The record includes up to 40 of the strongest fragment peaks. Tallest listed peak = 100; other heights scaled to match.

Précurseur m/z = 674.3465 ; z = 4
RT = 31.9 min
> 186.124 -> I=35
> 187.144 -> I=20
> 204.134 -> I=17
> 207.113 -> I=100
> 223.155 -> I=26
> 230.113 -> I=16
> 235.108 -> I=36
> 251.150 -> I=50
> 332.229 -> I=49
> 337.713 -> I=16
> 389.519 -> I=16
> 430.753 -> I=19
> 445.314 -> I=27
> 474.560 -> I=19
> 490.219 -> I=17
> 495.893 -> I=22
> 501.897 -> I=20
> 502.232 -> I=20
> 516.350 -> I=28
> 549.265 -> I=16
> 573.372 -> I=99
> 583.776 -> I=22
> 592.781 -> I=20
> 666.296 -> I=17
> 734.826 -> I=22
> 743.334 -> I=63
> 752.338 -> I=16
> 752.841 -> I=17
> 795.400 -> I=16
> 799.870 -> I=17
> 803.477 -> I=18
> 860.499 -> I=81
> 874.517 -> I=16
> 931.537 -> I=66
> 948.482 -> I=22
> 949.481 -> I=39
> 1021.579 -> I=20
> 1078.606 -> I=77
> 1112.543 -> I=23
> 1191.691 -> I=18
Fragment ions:
KG internal: 186.12
a2: 223.16
TGA internal: 230.11
b2: 251.15
y2: 332.23
y6^2+: 337.71
y7^2+: 430.75
y3: 445.31
b14^3+: 501.90
b14^3+ isotope: 502.23
y4: 516.35
b10^2+: 549.27
y5: 573.37
b11-18^2+: 583.78
b11^2+: 592.78
b12^2+: 666.30
b14-18^2+: 743.33
b14^2+: 752.34
b14^2+ isotope: 752.84
b7: 795.40
b15-18^2+: 799.87
y7: 860.50
y8: 931.54
y9: 1078.61
y10: 1191.69
Assignment: HLKGEETSTNSM(+15.99)ATIFAWTGALK(+57.02)K (confidence 45%); alternatively HLKGEETSTNSM(+15.99)ATIFAWTGALKK(+57.02) (confidence 25%); alternatively something unlisted (confidence 30%)
Neutral mass: 2693.357 Da

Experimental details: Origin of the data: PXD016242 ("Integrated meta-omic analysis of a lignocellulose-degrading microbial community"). Conditions of this sample: organism: SEM1b microbial consortium (Ruminiclostridium thermocellum, Coprothermobacter proteolyticus, Methanothermobacter thermautotrophicus and others); material: cells from culture; medium: spruce cellulose medium; time: 23 h. The protease used was trypsin. MS instrument: Q Exactive | fragmentation: HCD.